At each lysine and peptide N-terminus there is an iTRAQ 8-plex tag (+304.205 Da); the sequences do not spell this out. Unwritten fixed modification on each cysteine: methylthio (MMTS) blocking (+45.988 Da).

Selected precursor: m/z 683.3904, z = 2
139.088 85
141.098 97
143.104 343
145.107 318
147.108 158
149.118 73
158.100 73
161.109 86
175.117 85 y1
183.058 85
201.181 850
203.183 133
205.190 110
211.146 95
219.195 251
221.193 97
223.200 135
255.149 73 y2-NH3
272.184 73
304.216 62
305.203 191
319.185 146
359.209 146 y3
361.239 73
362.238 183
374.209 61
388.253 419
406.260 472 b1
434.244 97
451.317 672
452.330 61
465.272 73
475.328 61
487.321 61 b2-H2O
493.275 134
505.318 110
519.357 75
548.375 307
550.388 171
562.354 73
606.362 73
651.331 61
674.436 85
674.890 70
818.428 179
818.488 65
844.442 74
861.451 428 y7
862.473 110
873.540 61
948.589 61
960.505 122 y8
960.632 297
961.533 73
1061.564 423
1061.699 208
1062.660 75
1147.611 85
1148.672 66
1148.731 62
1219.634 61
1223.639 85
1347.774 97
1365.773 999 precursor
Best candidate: TVPLYESPR
P(correct): 0.90
Modifications: only the fixed ones
Formula: C55[13C]7H100N15[15N]O18
Theoretical neutral mass: 1364.7607 Da
Error: +4.1 ppm
Bond coverage: 4 of 8

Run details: Sample organism: Homo sapiens. Conditions of this sample: strain: Calu-3; material: cells. Protease used: trypsin. Instrument: TripleTOF 5600.